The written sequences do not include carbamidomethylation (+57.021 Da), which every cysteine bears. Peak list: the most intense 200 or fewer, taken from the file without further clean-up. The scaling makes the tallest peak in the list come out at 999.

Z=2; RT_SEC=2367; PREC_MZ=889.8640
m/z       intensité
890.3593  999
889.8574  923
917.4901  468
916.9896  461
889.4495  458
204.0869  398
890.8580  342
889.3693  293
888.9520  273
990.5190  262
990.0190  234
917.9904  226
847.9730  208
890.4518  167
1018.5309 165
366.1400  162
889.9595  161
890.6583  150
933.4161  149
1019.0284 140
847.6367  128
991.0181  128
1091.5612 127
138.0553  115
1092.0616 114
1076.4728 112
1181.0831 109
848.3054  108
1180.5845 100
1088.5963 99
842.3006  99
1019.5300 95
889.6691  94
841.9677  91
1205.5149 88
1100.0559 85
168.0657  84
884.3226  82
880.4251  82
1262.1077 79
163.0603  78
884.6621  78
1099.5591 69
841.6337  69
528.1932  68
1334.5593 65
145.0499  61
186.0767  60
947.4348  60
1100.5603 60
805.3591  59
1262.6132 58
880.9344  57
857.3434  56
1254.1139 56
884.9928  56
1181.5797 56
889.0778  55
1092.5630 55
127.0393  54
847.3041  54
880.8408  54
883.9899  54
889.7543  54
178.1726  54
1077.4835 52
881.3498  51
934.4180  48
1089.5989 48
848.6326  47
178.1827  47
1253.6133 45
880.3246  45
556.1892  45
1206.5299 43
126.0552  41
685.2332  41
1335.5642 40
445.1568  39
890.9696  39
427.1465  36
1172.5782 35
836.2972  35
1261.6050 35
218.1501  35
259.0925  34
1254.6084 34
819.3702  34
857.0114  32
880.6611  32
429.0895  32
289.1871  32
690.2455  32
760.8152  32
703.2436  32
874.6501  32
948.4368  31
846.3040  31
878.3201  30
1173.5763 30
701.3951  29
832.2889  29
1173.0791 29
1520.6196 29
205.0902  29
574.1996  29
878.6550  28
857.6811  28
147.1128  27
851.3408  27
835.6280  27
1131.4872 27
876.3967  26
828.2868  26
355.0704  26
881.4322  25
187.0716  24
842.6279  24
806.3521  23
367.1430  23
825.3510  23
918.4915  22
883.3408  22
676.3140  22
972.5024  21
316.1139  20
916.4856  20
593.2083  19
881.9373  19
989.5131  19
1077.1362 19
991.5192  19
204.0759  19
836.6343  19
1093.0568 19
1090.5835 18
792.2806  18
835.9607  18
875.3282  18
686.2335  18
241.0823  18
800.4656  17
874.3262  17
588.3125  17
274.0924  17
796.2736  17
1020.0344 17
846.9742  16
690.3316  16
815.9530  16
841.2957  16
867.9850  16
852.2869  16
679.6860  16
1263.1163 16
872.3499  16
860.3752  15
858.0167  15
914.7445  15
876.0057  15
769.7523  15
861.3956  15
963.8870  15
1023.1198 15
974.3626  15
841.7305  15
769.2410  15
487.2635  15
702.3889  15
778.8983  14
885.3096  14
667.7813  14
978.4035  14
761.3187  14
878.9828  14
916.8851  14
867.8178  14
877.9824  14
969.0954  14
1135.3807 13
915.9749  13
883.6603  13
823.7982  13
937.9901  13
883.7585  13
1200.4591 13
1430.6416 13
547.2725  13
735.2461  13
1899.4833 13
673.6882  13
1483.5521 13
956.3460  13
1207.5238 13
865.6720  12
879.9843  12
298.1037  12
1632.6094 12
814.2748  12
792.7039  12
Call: EEGEEEE[Methyl]GAEEEEAAK (0.90)
Molecular formula: C70H107N17O37 | Error: +6.8 ppm | Intensity explained: 27% | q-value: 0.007 | From protein: Neurofilament light polypeptide (Nefl, P08551) | Taxon: Mus musculus | Observed mass: 1777.713 Da
Fragment assignments: parent^2 13C = 890.3593, parent^2 = 889.8574, parent^2 13C2 = 890.8580, y_9 = 933.4161, y_10 = 1076.4728, y_11 = 1205.5149, y_12 = 1334.5593, y_7 = 805.3591, y_10 13C = 1077.4835, y_9 13C = 934.4180, b_5-H2O = 556.1892, b_6-H2O = 685.2332, y_12 13C = 1335.5642, b_4 = 445.1568, b_4-H2O = 427.1465, y_2 = 218.1501, b_2 = 259.0925, y_3 = 289.1871, y_14^2 = 760.8152, b_6 = 703.2436, b_7 = 846.3040, y_14 = 1520.6196, b_5 = 574.1996, y_1 = 147.1128, y_8 = 876.3967, b_7-H2O = 828.2868, y_6 = 676.3140, b_3 = 316.1139, b_6-H2O 13C = 686.2335, b_2-H2O = 241.0823, b_9 = 974.3626, b_8-H2O = 885.3096, y_12^2 = 667.7813, y_14^2 13C = 761.3187, y_5 = 547.2725, b_9-H2O = 956.3460, b_3-H2O = 298.1037, b_15 = 1632.6094

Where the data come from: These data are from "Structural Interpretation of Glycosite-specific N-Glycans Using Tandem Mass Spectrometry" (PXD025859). Digested with trypsin. The instrument in this experiment was Orbitrap Fusion Lumos; ions were fragmented by HCD.